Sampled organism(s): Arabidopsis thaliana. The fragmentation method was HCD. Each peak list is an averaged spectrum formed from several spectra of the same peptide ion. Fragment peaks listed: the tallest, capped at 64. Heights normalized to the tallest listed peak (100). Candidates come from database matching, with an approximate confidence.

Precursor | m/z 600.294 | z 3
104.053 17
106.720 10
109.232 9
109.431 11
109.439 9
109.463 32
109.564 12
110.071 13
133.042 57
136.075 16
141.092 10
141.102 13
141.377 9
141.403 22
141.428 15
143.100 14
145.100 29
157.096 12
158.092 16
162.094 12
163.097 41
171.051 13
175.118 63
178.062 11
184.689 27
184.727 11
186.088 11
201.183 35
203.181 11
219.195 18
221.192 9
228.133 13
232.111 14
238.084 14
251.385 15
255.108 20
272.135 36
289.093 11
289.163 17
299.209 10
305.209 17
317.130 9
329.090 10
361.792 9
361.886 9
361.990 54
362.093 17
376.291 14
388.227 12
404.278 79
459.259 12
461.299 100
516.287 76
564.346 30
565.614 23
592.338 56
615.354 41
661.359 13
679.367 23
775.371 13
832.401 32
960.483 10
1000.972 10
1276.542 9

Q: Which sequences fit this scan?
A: [+304.2054]-VGMSC[+57.0215]QGC[+57.0215]VGAVNR (confidence 99%)

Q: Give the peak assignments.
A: imm M (104.053) | imm C(cam) (133.042) | int(VG) (157.096) | y1-NH3 (158.092) | y1 (175.118) | int(QG) (186.088) | int(VGA) (228.133) | y2-NH3 (272.135) | int(C[+57.0215]Q) (289.093) | y2 (289.163) | tag ion (305.209) | int(GC[+57.0215]V) (317.130) | a1 (376.291) | y3 (388.227) | b1 (404.278) | y4 (459.259) | b2 (461.299) | y5 (516.287) | a3 (564.346) | b3 (592.338) | y6 (615.354) | b4-H2O (661.359) | b4 (679.367) | y7 (775.371) | y8 (832.401)

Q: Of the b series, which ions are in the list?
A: b1, b2, b3 and b4.

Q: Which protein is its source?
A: Copper transport protein CCH (CCH, O82089), residues 9 to 22.